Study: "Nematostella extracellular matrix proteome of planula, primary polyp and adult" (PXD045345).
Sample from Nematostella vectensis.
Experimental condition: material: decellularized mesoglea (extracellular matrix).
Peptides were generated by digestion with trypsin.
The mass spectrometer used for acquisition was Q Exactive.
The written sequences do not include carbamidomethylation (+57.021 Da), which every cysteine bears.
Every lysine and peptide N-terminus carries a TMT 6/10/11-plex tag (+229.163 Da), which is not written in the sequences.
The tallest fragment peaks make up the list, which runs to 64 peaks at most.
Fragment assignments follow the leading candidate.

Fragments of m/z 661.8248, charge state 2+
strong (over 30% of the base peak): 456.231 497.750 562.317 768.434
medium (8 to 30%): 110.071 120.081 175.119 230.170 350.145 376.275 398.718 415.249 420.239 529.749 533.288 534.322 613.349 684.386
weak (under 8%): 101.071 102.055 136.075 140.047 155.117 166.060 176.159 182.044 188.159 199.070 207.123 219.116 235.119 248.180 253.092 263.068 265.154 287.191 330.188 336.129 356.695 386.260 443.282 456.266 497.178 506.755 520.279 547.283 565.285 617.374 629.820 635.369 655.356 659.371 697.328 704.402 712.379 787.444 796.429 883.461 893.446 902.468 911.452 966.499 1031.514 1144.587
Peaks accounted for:
| m/z | ion |
|---|---|
| 265.154 | y2 |
| 287.191 | b1 |
| 415.249 | b2 |
| 562.317 | b3 |
| 659.371 | b4 |
| 796.429 | b5 |
| 398.718 | b5²⁺ |
| 911.452 | b6 |
| 456.231 | b6²⁺ |
| 529.749 | b7²⁺ |
| 697.328 | y6-CH4SO |
| 893.446 | b6-H2O |
| 534.322 | a3 |
| 768.434 | a5 |
| 883.461 | a6 |
| 629.820 | precursor-CH4SO²⁺ |
| 207.123 | PH-CO internal |
| 235.119 | PH internal |
| 253.092 | HD internal |
| 263.068 | DM[Oxidation] internal |
| 350.145 | PHD internal |
| 497.178 | PHDM[Oxidation] internal |
| 101.071 | imm. Q |
| 110.071 | imm. H |
| 120.081 | imm. F |
| 230.170 | whole tag |
Proposed peptide: GQFPHDM[Oxidation]VF [very high]
Modifications: oxidation on M7
Monoisotopic mass: 1321.6328 Da
Precursor mass error: +1.7 ppm
Matched intensity: 63%
Backbone bonds with an ion: 7 of 8
Protein match: Large ribosomal subunit protein eL6 (NEMVEDRAFT_v1g236919, A7S4S4)
Organism: Nematostella vectensis
Order not fixed by the main ion series: V8-F9